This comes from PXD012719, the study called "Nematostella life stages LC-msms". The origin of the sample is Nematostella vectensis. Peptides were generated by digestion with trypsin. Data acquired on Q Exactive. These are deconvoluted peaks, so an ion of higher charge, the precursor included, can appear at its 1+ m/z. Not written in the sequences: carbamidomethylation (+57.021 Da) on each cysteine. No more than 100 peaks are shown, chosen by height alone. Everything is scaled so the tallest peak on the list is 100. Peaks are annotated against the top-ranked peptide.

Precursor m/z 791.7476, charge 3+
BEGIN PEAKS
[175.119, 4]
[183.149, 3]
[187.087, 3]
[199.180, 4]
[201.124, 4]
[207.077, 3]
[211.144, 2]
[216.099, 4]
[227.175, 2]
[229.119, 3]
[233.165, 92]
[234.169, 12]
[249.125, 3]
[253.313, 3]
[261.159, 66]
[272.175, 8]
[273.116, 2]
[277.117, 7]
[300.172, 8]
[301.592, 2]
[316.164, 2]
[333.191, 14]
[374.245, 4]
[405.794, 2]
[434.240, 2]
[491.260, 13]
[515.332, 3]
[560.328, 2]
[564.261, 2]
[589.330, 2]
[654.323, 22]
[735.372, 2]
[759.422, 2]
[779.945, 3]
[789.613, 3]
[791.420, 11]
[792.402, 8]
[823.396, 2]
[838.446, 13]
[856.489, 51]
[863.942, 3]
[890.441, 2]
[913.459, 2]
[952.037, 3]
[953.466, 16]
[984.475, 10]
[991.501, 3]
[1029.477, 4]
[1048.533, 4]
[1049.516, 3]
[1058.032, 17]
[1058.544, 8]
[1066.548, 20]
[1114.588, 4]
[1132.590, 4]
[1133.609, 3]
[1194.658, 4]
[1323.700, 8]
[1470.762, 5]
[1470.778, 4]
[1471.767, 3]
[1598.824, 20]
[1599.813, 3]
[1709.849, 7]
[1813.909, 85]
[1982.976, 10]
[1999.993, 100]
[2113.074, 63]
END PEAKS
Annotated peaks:
- 333.191: y2+ +WK
- 434.240: y3+ +T
- 491.260: y4+ +G
- 654.323: y5+ +Y
- 838.446: y7+ +AI
- 953.466: y8+ +D
- 1066.548: y9+ +L
- 1194.658: y10+ +K
- 1323.700: y11+ +E
- 1470.762: y12+ +F
- 1598.824: y14+ +GA
- 863.942: y15++ +Q
- 1813.909: y16+ +S
- 1999.993: y17+ +W
- 2113.074: y18+ +I
- 261.159: b2+ +FI
- 374.245: b3+ +I
- 560.328: b4+ +W
- 316.164: y2-NH3+
- 1709.849: y15-NH3+
- 1982.976: y17-NH3+
- 991.501: y17-H2O++
- 233.165: a2+
- 199.180: int. II-CO
- 201.124: int. LD-CO
- 216.099: int. SQ
- 227.175: int. II
- 229.119: int. LD
- 249.125: int. FE-CO
- 272.175: int. IW-CO
- 277.117: int. FE
- 300.172: int. IW
- 234.169: a2+ iso1
- 1471.767: y12+ iso1
Proposed sequence: FIIWSQGAFEKLDAIYGTWK
Probability: 99%
Mods: none; Explained intensity: 77%; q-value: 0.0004; Organism: Nematostella vectensis; Neutral mass: 2372.221 Da